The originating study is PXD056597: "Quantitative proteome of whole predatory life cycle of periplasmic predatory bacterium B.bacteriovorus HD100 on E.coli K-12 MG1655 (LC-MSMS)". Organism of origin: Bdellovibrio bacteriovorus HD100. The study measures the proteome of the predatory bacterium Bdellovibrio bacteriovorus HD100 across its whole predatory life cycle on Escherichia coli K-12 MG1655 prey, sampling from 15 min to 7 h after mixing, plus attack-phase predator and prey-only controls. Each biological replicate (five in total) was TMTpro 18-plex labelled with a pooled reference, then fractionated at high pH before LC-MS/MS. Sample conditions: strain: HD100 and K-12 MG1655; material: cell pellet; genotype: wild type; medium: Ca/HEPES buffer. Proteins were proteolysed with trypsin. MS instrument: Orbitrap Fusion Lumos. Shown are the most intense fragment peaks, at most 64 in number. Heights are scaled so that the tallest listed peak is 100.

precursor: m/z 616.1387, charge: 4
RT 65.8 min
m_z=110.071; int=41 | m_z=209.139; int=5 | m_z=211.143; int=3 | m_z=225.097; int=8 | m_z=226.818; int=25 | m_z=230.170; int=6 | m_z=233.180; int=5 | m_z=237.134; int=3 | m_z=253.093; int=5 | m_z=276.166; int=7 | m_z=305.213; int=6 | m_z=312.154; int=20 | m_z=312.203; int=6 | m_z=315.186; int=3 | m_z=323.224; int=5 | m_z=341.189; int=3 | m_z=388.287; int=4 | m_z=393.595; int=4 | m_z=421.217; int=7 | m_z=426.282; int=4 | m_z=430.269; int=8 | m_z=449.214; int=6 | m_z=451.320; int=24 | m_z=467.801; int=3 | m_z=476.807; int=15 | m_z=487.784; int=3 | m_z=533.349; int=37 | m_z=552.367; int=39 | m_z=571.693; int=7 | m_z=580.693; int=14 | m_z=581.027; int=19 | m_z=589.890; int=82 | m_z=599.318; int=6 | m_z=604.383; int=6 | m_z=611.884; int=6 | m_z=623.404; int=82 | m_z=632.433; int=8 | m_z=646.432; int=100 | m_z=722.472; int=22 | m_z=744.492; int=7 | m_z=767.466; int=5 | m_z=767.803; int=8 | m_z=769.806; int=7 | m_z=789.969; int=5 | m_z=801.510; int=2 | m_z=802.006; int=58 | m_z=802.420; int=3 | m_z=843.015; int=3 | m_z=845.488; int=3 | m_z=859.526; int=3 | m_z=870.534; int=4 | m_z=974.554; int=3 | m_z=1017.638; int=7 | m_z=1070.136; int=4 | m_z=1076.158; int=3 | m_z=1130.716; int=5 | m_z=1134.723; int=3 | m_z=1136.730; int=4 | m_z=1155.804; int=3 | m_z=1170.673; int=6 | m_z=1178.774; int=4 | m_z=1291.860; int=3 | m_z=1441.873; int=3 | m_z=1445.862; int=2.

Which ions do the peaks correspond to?
451.320 is y(1) +K(tmtpro); 552.367 is y(2) +T; 623.404 is y(3) +A; 312.203 is y(3)²⁺; 722.472 is y(4) +V; 859.526 is y(5) +H; 430.269 is y(5)²⁺; 974.554 is y(6) +D; 487.784 is y(6)²⁺; 1170.673 is y(8) +PV; 426.282 is b(2)²⁺ +(tmtpro)-NK(tmtpro); 476.807 is b(3)²⁺ +T; 533.349 is b(4)²⁺ +I; 1178.774 is b(5) +L; 589.890 is b(5)²⁺; 1291.860 is b(6) +L; 646.432 is b(6)²⁺; 744.492 is b(8)²⁺ +PV; 802.006 is b(9)²⁺ +D; 870.534 is b(10)²⁺ +H; 580.693 is b(10)³⁺; 467.801 is b(3)-H2O²⁺; 611.884 is parent-NH3⁴⁺; 209.139 is HV-CO internal; 211.143 is LP internal; 225.097 is DH-CO internal; 237.134 is HV internal; 253.093 is DH internal; 312.154 is PVD internal; 449.214 is PVDH internal; 110.071 is imm. H; 305.213 is whole tag; 581.027 is b(10)³⁺ isotope

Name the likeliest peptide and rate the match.
(tmtpro)-NK(tmtpro)TILLPVDHVATK(tmtpro) (confidence 99%)

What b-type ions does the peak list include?
b2, b3, b4, b5, b6, b8, b9 and b10.

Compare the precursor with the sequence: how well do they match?
Referenced to the computed m/z of 616.1385, the error is +0.3 ppm.